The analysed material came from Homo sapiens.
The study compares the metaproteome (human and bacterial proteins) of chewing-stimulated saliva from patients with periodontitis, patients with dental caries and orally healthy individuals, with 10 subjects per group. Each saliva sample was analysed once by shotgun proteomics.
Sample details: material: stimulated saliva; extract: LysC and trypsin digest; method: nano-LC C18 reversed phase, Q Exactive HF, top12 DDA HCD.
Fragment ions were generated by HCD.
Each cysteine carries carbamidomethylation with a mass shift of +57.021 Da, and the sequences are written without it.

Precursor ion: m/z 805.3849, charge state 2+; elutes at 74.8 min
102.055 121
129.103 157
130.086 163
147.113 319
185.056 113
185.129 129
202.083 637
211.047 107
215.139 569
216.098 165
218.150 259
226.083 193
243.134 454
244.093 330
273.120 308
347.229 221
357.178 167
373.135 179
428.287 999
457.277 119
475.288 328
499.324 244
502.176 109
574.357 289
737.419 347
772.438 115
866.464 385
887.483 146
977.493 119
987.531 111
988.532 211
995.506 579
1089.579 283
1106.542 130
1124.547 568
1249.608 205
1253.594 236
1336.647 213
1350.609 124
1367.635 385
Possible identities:
#1 IENEEQ(deam)EYVQTVK 0.99
Mods: deamidation on Q6 | Chemical formula: C69H108N16O28 | Calculated mass: 1608.7519 Da | Share of listed intensity explained: 62% | Bonds covered: 10 of 12 | Precursor neutral mass: 1608.755 Da | Stretches of unproven order: I1-E2, T11-V12
Assignments: 102.055 [Imm-E], 129.103 [y1-H2O+], 130.086 [y1-NH3+], 147.113 [y1+], 215.139 [a2+], 216.098 [internal EN-CO], 226.083 [internal EN-H2O], 243.134 [b2+], 244.093 [internal EN], 347.229 [y3+], 357.178 [b3+], 373.135 [internal ENE], 457.277 [y4-H2O+], 475.288 [y4+], 502.176 [internal ENEE], 574.357 [y5+], 737.419 [y6+], 866.464 [y7+], 977.493 [y8-H2O+], 995.506 [y8+], 1106.542 [y9-H2O+], 1124.547 [y9+], 1253.594 [y10+], 1350.609 [y11-NH3+], 1367.635 [y11+]